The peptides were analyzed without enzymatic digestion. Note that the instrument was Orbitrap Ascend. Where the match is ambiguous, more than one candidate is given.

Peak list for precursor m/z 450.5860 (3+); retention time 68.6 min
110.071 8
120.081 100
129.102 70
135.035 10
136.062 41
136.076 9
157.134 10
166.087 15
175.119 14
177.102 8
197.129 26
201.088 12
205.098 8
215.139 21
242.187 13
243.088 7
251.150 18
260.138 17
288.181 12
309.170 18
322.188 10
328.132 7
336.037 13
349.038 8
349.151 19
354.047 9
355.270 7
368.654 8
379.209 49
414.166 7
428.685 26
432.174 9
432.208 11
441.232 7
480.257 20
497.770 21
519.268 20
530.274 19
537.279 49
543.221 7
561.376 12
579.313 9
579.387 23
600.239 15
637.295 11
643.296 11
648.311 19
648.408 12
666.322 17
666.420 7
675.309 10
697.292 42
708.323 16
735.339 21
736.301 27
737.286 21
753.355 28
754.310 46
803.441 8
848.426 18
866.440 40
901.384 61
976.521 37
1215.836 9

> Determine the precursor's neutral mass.
It is 1348.736 Da, since (m/z − 1.00728) × 3 gives that value.

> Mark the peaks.
120.08 is imm(F); 175.12 is y_1; 177.10 is internal GF-CO; 205.10 is internal GF; 215.14 is a_2; 242.19 is internal IK; 260.14 is y_5-H2O++; 322.19 is y_2; 355.27 is internal LIK; 379.21 is y_3; 480.26 is y_4; 497.77 is y_9++; 519.27 is y_5-H2O; 537.28 is y_5; 579.31 is b_11-H2O++; 579.39 is b_5-H2O; 648.31 is y_6-H2O; 666.32 is y_6; 666.42 is b_6-H2O; 735.34 is y_7-H2O; 753.36 is y_7; 848.43 is y_8-H2O; 866.44 is y_8; 976.52 is y_9-H2O

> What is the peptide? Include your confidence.
ELIKISEGTGFR
Assignment confidence: very high

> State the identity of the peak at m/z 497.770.
m/z 497.770 is identified as y_9++, representing the last 9 residues (KISEGTGFR), charge 2+.